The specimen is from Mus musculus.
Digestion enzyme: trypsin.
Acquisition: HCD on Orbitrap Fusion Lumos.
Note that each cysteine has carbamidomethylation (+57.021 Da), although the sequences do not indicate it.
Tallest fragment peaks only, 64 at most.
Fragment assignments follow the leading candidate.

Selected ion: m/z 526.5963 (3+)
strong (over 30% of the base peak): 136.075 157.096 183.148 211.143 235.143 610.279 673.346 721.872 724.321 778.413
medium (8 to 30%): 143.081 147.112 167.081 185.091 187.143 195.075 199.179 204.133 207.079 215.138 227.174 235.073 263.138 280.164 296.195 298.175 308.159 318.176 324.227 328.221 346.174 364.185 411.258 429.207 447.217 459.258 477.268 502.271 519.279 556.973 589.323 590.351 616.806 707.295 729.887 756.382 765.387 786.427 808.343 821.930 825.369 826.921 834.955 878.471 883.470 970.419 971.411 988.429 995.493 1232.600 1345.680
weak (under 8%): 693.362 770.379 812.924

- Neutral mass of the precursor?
  With 1.00728 as the proton mass, (m/z − 1.00728) × 3 = 1576.767 Da.

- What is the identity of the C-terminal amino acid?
  Lysine, written K.

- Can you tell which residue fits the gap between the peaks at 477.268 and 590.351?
  For a gap of 113.083, the match is leucine or isoleucine (L/I), with residue mass 113.084.

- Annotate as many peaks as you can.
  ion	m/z
y1	147.112
y2	204.133
y3	318.176
y4	447.217
y5	610.279
y6	724.321
y7	825.369
y8	988.429
b2	263.138
b3	364.185
b4	477.268
b5	590.351
y4-H2O	429.207
y6-NH3	707.295
y7-NH3	808.343
y8-H2O	970.419
y8-NH3	971.411
b3-H2O	346.174
b4-H2O	459.258
a2	235.143
int. TL-CO	187.143
int. LI-CO	199.179
int. TL	215.138
int. LI	227.174
int. TLI	328.221
imm(Y)	136.075

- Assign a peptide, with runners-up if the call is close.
  YVTLIYTNYENGK
Probability correct: 0.99

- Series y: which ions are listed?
  y1, y2, y3, y4, y5, y6, y7 and y8.

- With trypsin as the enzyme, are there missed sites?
  The peptide contains none.

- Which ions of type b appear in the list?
  b2, b3, b4 and b5.